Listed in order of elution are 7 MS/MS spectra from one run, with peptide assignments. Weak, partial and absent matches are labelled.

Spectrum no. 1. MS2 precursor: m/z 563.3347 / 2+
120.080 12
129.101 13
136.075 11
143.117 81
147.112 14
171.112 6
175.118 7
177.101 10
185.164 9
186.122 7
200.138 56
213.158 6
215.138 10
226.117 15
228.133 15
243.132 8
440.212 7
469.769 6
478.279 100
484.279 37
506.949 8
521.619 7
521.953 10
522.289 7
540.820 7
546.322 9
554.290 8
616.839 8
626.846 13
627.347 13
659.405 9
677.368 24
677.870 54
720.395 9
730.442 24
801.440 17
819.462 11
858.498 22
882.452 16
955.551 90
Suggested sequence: (cam)-IPQAIAQLSK, fairly high, 90%
Formula: C50H88N14O15
Intensity explained: 49%
Neutral mass: 1124.655 Da
Assignments: {"y1-H2O": 129.10, "a1": 143.12, "y1": 147.11, "b1": 171.11, "int. PQ": 226.12, "y9-NH3++": 469.77, "y9++": 478.28, "y5": 546.32, "y6": 659.41, "y7": 730.44, "y8": 858.50, "y9": 955.55}

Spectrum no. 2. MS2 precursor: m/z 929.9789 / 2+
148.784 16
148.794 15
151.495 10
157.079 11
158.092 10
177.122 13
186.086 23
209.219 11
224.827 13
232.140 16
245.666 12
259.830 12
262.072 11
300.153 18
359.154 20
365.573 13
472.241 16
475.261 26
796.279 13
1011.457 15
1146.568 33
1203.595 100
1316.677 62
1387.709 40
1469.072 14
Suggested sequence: ASAELALGENSEVLK(fo)SGR, low, 40%; else other, low, 60%
Neutral mass: 1857.943 Da
Assignments: {"y1-NH3": 158.09, "y2": 232.14, "int. LGE": 300.15, "b4": 359.15, "b5": 472.24, "y4": 475.26, "y10": 1146.57, "y11": 1203.60, "y12": 1316.68, "y13": 1387.71}

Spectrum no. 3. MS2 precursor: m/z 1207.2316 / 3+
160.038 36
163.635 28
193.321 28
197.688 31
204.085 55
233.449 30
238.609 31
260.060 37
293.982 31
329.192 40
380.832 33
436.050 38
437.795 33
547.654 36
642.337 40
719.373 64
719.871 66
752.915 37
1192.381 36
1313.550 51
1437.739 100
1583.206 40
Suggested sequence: DKDSPETEEN(deam)PAPEPRSATEPGPPGYSVSPAVPGR at M+1, low, 50%; else DKDSPETEENPAPEPRSATEPGPPGYSVSPAVPGR at M+2, very low, 10%; else other, low, 40%
Neutral mass: 3618.673 Da (M+1 peak)
Assignments, assuming the first: {"y3": 329.19, "y13++": 642.34, "y15++": 719.37, "y15++ isotope": 719.87, "y15": 1437.74}

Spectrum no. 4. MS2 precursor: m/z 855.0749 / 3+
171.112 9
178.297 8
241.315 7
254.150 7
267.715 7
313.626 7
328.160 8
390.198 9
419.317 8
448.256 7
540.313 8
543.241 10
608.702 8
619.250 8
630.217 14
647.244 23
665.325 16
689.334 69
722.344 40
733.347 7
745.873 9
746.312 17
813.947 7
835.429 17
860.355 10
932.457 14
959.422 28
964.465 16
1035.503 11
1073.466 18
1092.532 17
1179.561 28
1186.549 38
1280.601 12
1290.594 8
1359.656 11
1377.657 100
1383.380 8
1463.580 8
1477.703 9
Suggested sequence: (cam)-GSDC(cam)GIVNVNIPTSGAEIGGAFGGEK, low, 40%; else GSD(cam)C(cam)GIVNVNIPTSGAEIGGAFGGEK, very low, 15%; else other, low, 45%
Neutral mass: 2562.203 Da
Assignments, assuming the first: {"int. GI": 171.11, "int. NVN": 328.16, "y4": 390.20, "int. PTSGAE": 543.24, "a6": 619.25, "b6": 647.24, "y7": 665.33, "y15++": 689.33, "y8": 722.34, "y16++": 745.87, "b7": 746.31, "y9": 835.43, "b8": 860.36, "b9": 959.42, "y10": 964.47, "y11": 1035.50, "b10": 1073.47, "y12": 1092.53, "y13": 1179.56, "b11": 1186.55, "y14": 1280.60, "y15-H2O": 1359.66, "y15": 1377.66}

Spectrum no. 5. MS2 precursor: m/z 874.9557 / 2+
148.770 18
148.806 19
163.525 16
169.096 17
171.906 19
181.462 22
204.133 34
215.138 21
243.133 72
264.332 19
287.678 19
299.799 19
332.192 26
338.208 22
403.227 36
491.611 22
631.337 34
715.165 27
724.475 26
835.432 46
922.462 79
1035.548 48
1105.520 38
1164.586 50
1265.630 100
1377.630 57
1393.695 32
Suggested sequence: no confident match
Neutral mass: 1747.897 Da

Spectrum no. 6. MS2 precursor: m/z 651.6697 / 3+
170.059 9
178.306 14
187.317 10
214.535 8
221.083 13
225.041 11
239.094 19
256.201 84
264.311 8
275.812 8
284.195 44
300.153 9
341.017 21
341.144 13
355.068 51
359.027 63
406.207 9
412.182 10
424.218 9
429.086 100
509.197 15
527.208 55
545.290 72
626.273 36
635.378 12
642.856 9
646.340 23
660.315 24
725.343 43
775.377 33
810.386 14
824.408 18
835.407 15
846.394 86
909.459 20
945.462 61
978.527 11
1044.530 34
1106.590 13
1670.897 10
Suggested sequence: (cam)-IIPGADADVVVWDPEATK, very low, 35%; else other, medium, 65%
Neutral mass: 1951.987 Da
Assignments: {"a2": 256.20, "b2": 284.20, "int. PGAD": 341.14, "int. PGADA": 412.18, "int. PGADAD": 527.21, "y5": 545.29, "y6": 660.32, "y16++": 835.41, "y7": 846.39, "b9": 909.46, "y8": 945.46, "y9": 1044.53}

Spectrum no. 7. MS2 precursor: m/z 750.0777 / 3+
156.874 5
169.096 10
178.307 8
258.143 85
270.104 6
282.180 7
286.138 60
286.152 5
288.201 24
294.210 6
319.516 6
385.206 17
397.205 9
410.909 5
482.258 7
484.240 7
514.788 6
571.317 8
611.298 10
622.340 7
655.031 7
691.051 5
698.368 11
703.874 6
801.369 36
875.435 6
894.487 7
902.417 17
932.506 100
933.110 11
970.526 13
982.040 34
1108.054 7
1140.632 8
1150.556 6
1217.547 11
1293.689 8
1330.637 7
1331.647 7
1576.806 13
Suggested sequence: (cam)-DIVPGDIVEIAVGDKVPADIR, very low, 30%; else D(cam)IVPGDIVEIAVGDKVPADIR, very low, 5%; else other, medium, 65%
Neutral mass: 2247.211 Da
Assignments, assuming the first: {"int. PA": 169.10, "a2": 258.14, "b2": 286.14, "y2": 288.20, "b3": 385.21, "int. PADI": 397.21, "b4": 482.26, "y5": 571.32, "int. PGDIVE": 611.30, "y19+++": 655.03, "y18++": 932.51, "y9": 970.53, "y19++": 982.04, "y11": 1140.63}

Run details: In terms of species, the sample is from Homo sapiens. Cleavage enzyme: trypsin. Fragmentation by HCD; spectra measured on Orbitrap Fusion Lumos.